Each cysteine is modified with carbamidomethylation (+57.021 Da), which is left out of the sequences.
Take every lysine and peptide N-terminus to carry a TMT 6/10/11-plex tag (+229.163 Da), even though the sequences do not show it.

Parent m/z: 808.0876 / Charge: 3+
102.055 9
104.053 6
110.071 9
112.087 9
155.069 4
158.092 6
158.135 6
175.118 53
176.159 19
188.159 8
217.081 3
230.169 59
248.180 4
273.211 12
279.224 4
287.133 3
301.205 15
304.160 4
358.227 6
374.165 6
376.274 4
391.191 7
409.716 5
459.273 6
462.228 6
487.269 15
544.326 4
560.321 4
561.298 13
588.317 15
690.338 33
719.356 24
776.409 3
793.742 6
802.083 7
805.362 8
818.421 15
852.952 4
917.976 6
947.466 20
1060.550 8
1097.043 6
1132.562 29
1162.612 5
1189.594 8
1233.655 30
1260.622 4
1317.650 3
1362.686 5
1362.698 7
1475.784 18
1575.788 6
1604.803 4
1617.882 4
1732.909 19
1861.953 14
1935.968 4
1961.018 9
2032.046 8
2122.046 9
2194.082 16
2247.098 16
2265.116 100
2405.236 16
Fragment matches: 102.055 Imm-E | 104.053 Imm-M | 112.087 Imm-R-NH3 | 158.092 y1-NH3 | 175.118 y1 | 217.081 SE internal | 230.169 tag ion | 273.211 a1 | 287.133 y2-NH3 | 301.205 b1 | 304.160 y2 | 358.227 b2 | 374.165 y3-NH3 | 391.191 y3 | 459.273 a3 | 462.228 y4 | 487.269 b3 | 544.326 AKD internal | 560.321 a4 | 561.298 y5 | 588.317 b4 | 690.338 y6 | 719.356 b5 | 802.083 prec-H2O^3 | 805.362 y7 | 818.421 b6 | 917.976 y14^2 | 947.466 b7 | 1060.550 b8 | 1162.612 y8 | 1189.594 b9 | 1233.655 y9 | 1260.622 b10 | 1362.698 y10 | 1475.784 y11 | 1617.882 b11 | 1732.909 b12 | 1861.953 b13 | 1935.968 y15 | 1961.018 b14 | 2032.046 b15 | 2122.046 y17
Best candidate: AGETMVELEAKDEVASER
Probability: 99%
Molecular formula: C96[13C]8H174N24[15N]2O37S
Intensity explained: 65%
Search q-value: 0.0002
Protein: Uncharacterized protein (NEMVEDRAFT_v1g63023, A7RM94)
Organism: Nematostella vectensis
Neutral mass: 2421.241 Da
Residues whose order the peaks leave open: none

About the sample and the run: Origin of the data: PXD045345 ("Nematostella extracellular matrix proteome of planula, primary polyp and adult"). Source species: Nematostella vectensis. Sample conditions: material: decellularized mesoglea (extracellular matrix). Digested with trypsin. Instrument = Q Exactive.